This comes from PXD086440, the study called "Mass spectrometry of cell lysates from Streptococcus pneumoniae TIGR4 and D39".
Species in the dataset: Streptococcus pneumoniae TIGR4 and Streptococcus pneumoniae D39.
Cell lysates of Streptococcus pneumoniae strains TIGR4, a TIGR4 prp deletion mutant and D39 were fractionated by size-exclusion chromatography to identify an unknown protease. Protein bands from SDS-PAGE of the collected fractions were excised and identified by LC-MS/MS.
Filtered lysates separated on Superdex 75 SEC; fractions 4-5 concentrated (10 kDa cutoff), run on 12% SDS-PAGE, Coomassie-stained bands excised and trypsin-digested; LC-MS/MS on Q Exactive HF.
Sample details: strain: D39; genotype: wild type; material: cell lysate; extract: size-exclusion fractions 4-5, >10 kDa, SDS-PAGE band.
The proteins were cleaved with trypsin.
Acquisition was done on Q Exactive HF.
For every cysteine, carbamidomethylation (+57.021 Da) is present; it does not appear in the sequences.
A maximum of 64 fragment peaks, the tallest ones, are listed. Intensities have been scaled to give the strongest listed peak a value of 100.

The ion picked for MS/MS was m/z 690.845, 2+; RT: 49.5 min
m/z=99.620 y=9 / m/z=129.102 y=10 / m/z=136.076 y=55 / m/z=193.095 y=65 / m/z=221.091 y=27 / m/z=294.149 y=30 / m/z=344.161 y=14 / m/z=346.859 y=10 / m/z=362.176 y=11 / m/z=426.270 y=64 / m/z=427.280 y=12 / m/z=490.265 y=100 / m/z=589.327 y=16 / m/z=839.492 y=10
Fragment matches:
ion	m/z
y2 +M[+15.9949]K	294.149
y4 +PV	490.265
y5 +V	589.327
b2 +GY	221.091
y1-H2O	129.102
y4-CH4SO	426.270
a2	193.095
int(PVM[+15.9949])	344.161
Imm-Y	136.076
Ranked matches:
1. GYEGAASGVVPVM[+15.9949]K | highly likely
Modified residues: oxidation on M13; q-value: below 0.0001; Protein: Ribonucleoside-diphosphate reductase (nrdE, A0A0H2ZNG8); Measured neutral mass: 1379.675 Da